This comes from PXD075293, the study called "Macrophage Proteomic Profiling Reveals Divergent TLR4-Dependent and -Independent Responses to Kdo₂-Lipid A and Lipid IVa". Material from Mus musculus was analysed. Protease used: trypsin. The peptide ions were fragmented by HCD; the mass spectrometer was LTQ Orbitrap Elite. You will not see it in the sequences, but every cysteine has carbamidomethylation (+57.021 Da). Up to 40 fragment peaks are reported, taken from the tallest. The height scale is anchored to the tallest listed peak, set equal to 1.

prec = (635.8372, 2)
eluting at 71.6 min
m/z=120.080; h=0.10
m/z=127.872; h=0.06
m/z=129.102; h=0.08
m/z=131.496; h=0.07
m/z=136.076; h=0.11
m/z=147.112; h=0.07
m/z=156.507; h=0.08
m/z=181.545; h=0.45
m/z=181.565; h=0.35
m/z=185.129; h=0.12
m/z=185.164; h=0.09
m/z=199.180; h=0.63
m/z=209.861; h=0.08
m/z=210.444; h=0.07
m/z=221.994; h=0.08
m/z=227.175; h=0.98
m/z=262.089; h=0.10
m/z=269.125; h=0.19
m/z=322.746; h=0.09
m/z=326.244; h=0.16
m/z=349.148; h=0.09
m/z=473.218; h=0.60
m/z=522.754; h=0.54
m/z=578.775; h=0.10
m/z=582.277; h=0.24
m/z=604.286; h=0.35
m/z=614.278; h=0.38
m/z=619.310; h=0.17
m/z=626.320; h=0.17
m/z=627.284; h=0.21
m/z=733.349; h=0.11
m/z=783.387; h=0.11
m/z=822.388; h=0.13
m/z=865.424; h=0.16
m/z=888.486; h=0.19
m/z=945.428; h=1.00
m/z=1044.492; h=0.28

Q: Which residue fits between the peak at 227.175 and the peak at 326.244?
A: It works out to 99.069, which fits valine (V) (residue mass 99.068).

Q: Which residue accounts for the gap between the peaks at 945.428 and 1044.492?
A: The gap amounts to 99.064; the matching residue is valine (V) at residue mass 99.068.

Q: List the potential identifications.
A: {"LIVPDNPPYDK": "99%"}

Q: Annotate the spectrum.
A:
- y8, 945.428
- b2, 227.175
- a2, 199.180
- y8 2+, 473.218
- y9 2+, 522.754
- y9, 1044.492
- y5, 619.310
- b3, 326.244
- y6, 733.349
- imm(Y), 136.076
- y1-H2O, 129.102
- y1, 147.112

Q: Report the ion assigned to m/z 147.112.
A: The identity of the m/z 147.112 peak is y1: the last residue (K), charge 1+.

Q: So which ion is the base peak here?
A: The signal at m/z 945.428 corresponds to y8, namely the last 8 residues (PDNPPYDK), charge 1+.

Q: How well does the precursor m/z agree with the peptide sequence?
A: Calculated m/z: 635.8375; error: -0.5 ppm.